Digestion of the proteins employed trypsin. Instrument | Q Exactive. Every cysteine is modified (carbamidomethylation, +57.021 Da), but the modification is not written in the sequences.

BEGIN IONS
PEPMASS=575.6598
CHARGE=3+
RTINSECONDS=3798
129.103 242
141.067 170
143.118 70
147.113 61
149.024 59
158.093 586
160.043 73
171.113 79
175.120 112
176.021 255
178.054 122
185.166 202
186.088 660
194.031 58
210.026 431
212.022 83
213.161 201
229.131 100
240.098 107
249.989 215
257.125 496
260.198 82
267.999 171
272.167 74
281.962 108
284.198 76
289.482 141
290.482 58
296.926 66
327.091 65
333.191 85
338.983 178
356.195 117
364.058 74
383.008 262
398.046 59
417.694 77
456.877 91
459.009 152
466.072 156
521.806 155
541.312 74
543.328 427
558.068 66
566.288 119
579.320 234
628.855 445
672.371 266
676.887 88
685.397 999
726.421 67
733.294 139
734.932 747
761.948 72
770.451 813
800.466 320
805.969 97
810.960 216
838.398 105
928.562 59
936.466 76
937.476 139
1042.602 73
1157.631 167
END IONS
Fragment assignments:
175.120 → y1 +R
333.191 → y3 +GT
543.328 → y5 +PI
272.167 → y5++
672.371 → y6 +E
800.466 → y7 +K
928.562 → y8 +K
1042.602 → y9 +N
521.806 → y9++
1157.631 → y10 +D
579.320 → y10++
628.855 → y11++ +V
685.397 → y12++ +L
734.932 → y13++ +V
770.451 → y14++ +A
805.969 → y15++ +A
186.088 → b2 +NA
257.125 → b3 +A
356.195 → b4 +V
676.887 → y12-NH3++
726.421 → y13-NH3++
240.098 → b3-NH3
158.093 → a2
229.131 → a3
143.118 → internal AV-CO
171.113 → internal AV
185.166 → internal VL-CO
213.161 → internal VL
284.198 → internal AVL
Suggested sequence: NAAVLVDNKKEPIGTR, 99%
Modifications: none
Elemental formula: C74H129N23O24
Mass error: -0.3 ppm
Share of listed intensity explained: 64%
Bonds covered: 13 of 15
Residues the ladder does not order: P12-I13, G14-T15